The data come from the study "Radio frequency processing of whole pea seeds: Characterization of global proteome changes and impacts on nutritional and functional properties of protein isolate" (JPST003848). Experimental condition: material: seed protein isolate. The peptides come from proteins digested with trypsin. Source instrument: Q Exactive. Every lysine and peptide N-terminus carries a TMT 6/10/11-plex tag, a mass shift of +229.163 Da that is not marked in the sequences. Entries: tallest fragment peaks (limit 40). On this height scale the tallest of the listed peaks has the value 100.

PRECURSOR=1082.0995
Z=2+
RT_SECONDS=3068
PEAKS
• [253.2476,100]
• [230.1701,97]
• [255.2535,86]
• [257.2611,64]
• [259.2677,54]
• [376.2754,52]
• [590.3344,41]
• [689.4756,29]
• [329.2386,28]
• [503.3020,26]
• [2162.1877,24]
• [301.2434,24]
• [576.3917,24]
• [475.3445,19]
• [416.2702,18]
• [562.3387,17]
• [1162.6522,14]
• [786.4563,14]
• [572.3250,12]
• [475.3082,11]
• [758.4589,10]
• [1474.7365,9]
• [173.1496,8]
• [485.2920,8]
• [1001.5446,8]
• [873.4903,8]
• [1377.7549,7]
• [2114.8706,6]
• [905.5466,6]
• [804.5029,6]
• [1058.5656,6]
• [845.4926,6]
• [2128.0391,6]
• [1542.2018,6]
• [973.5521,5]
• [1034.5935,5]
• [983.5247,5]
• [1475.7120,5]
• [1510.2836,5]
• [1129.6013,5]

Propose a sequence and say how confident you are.
VSSSPVSQGAETDLTVK (very strong, 99%)

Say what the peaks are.
y1 at 376.2754, y2 at 475.3445, y3 at 576.3917, y4 at 689.4756, y5 at 804.5029, y6 at 905.5466, y7 at 1034.5935, y9 at 1162.6522, b1 at 329.2386, b2 at 416.2702, b3 at 503.3020, b4 at 590.3344, b6 at 786.4563, b7 at 873.4903, b8 at 1001.5446, b9 at 1058.5656, b10 at 1129.6013, b3-H2O at 485.2920, b4-H2O at 572.3250, a1 at 301.2434, a3 at 475.3082, a4 at 562.3387, a6 at 758.4589, a7 at 845.4926, a8 at 973.5521, whole tag at 230.1701

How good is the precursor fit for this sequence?
Calculation gives m/z 1082.0991, hence an error of +0.4 ppm.

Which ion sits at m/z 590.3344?
The peak at m/z 590.3344 is the ion b4, which here means the first 4 residues (VSSS), charge 1+.